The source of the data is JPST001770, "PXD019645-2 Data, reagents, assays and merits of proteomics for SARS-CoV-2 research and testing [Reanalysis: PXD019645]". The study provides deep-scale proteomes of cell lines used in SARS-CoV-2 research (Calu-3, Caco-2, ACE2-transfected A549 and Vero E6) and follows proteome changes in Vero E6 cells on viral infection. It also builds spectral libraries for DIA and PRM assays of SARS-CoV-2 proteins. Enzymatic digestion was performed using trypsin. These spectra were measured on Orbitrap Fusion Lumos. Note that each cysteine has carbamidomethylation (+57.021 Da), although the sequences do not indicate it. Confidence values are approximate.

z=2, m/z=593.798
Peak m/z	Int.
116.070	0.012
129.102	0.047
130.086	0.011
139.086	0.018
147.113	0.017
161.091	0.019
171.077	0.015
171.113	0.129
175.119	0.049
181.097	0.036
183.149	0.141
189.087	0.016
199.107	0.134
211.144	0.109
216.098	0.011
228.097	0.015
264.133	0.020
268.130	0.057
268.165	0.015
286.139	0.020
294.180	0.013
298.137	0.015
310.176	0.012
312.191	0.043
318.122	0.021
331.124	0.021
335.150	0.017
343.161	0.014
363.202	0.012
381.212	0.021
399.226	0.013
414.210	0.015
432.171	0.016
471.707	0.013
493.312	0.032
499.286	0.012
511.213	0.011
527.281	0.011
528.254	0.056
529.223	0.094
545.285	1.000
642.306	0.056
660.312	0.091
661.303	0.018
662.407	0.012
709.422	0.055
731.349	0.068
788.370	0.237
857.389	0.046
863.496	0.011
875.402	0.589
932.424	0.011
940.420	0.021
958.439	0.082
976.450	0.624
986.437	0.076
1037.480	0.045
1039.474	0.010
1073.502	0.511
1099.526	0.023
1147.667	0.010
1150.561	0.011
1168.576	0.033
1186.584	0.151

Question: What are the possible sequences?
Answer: LPTSGADPLCR
How sure: 0.99

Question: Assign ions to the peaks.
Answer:
- y1+, 175.119
- y2+, 335.150
- y4+, 545.285
- y5+, 660.312
- y6+, 731.349
- y7+, 788.370
- y8+, 875.402
- y9+, 976.450
- y10+, 1073.502
- b2+, 211.144
- b3+, 312.191
- b4+, 399.226
- b6+, 527.281
- b7+, 642.306
- y2-NH3+, 318.122
- y4-NH3+, 528.254
- y8-H2O+, 857.389
- y9-H2O+, 958.439
- b3-H2O+, 294.180
- b4-H2O+, 381.212
- a2+, 183.149
- a6+, 499.286
- precursor+, 1186.584
- int. TS-CO, 161.091
- int. TS-H2O, 171.077
- int. PT-CO, 171.113
- int. PT-H2O, 181.097
- int. TS, 189.087
- int. PT, 199.107
- int. SGA, 216.098
- int. PTS-H2O, 268.130
- int. PTS, 286.139
- int. SGAD, 331.124
- int. PTSG, 343.161
- int. PTSGAD, 529.223

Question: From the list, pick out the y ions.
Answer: y1, y2, y4, y5, y6, y7, y8, y9 and y10.